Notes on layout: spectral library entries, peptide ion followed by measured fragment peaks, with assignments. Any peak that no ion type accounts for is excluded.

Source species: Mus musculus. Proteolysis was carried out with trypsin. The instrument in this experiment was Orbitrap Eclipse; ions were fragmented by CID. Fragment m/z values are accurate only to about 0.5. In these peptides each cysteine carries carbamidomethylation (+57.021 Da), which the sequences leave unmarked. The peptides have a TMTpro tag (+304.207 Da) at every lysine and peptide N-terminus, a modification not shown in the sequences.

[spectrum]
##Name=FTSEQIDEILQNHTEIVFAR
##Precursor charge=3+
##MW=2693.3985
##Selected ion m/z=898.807
m/e|RA|label
393.28|19|y3
492.40|32|y4
553.32|23|b2
605.38|25|y5
640.35|27|b3
664.47|30|y11++
721.11|20|y12++
734.51|31|y6
769.45|44|b4
776.49|23|y13-H2O++
785.61|33|y13++
835.46|54|y7
836.55|29|y7 13C
843.35|17|y14++
930.47|31|b13++
972.53|77|y8
1010.60|55|b6
1011.66|21|b6 13C
1086.56|85|y9
1087.60|40|y9 13C
1102.37|100|b16++
1122.38|30|y19++
1125.60|66|b7
1126.53|28|b7 13C
1152.01|59|b17++
1214.57|68|y10
1215.61|41|y10 13C
1225.52|46|b18++
1254.59|81|b8
1255.62|37|b8 13C
1260.64|25|b19++
1327.74|63|y11
1328.69|35|y11 13C
1367.74|33|b9
1368.61|22|b9 13C
Confidence: firm, 99%

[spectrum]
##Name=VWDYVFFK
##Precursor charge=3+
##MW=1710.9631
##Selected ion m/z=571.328
m/e|RA|label
299.76|7|y2++
373.27|42|y3++
423.00|5|y4++
434.79|11|b4++
451.42|82|y1
452.59|6|y1 13C
484.45|93|b5++
504.52|3|y5++
557.89|100|b6++
598.53|82|y2
631.51|50|b7++
705.46|5|b3
745.52|47|y3
746.43|4|y3 13C
868.62|30|b4
967.59|62|b5
968.58|6|b5 13C
1114.63|13|b6
Confidence: firm, 99%